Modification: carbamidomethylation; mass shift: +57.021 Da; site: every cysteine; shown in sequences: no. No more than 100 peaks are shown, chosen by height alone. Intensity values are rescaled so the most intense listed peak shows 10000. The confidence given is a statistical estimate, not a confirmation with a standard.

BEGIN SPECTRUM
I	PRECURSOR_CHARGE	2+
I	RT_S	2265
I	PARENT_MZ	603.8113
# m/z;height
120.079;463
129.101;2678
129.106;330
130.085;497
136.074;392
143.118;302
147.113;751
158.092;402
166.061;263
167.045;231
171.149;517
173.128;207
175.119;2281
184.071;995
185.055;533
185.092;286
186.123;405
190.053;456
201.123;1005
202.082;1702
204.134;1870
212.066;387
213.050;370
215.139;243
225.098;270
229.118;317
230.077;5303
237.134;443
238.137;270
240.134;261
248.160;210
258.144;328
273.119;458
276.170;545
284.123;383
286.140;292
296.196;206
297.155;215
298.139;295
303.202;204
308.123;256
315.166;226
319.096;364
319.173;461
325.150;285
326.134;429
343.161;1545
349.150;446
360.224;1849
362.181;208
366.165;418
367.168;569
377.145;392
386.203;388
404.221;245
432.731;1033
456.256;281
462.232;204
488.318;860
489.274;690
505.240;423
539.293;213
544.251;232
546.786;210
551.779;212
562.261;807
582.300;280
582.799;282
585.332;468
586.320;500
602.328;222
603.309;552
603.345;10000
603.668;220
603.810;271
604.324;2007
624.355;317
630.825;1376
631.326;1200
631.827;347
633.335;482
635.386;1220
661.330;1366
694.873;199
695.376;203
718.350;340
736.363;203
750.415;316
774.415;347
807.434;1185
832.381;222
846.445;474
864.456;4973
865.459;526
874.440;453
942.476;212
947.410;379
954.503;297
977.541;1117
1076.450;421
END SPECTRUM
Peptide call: NDLGGDFKGVGK - 99%
Mods: none
Chemical formula: C52H83N15O18
Calculated mass: 1205.6041 Da
Precursor error: +3.3 ppm
Protein: Peroxisomal multifunctional enzyme type 2 (HSD17B4, P51659)
Organism: Homo sapiens
Observed mass: 1205.608 Da
Order not fixed by the main ion series: none
Assigned peaks:
120.079 → imm F
129.101 → y1-18
130.085 → y1-17
147.113 → y1
186.123 → y2-18
201.123 → internal-DL-28
202.082 → a2
204.134 → y2
212.066 → b2-18
213.050 → b2-17
229.118 → internal-DL
230.077 → b2
276.170 → internal-FK
286.140 → internal-DLG
303.202 → y3
315.166 → a3
325.150 → b3-18
326.134 → b3-17
343.161 → b3
360.224 → y4
377.145 → internal-GGDF
404.221 → y8^2
432.731 → y9^2
488.318 → y5
489.274 → y10^2
546.786 → y11^2
603.810 → prec^2
635.386 → y6
750.415 → y7
807.434 → y8
846.445 → y9-18
864.456 → y9
865.459 → y9 isotope
977.541 → y10

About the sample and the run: organism=Homo sapiens. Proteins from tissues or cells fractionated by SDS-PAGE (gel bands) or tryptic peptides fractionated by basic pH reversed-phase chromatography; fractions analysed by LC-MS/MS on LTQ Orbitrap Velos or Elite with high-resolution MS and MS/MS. Experimental condition: clinical group: histologically normal; time: fetal; material: liver; extract: basic reversed-phase peptide fractionation; method: basic reversed-phase fractionation, LTQ Orbitrap Elite; fraction: 34. How were the ions fragmented? By HCD.